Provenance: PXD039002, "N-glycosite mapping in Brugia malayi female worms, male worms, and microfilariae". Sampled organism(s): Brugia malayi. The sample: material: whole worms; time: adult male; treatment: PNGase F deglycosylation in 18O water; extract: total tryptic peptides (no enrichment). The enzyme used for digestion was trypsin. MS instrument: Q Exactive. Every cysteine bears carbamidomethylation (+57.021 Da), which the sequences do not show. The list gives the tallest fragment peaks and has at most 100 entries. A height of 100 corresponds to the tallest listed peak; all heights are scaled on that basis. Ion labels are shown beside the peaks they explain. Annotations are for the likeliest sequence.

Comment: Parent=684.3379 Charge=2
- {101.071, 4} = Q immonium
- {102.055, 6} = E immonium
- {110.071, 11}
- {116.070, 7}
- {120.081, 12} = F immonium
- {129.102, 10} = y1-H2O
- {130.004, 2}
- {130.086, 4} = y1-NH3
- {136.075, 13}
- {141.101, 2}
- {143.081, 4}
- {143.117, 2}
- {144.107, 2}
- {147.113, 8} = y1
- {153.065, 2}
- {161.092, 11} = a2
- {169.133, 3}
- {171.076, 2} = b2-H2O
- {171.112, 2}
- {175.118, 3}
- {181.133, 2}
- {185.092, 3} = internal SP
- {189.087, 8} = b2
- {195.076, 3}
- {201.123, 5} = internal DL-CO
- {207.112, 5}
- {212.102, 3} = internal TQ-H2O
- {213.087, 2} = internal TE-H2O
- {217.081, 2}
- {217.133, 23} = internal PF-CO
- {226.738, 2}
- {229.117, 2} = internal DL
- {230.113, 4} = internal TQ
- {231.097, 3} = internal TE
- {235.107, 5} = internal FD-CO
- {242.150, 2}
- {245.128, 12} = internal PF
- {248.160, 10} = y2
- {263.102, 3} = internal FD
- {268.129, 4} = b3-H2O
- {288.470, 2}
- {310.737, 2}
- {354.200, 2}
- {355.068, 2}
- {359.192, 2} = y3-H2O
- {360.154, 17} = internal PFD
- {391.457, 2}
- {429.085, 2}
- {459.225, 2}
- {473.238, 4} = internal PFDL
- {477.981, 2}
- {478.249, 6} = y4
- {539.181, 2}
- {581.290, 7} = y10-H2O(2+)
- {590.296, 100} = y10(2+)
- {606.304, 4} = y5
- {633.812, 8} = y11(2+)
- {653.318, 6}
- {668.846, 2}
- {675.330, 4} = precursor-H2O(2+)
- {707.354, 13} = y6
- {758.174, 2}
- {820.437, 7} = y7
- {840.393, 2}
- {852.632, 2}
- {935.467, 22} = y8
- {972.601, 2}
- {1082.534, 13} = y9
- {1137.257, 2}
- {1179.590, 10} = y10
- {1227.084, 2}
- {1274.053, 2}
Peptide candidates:
* TSPFDLTQTETK 99%
Monoisotopic mass: 1366.6616 Da | Mass error: -0.3 ppm | Bonds covered: 10 of 11 | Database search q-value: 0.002 | Source protein: T-complex protein 1 subunit theta (bma-cct-8, A0A0J9Y538) | Position in protein: 243-254 | Neutral mass: 1366.661 Da | Order not shown by the fragments: T9-E10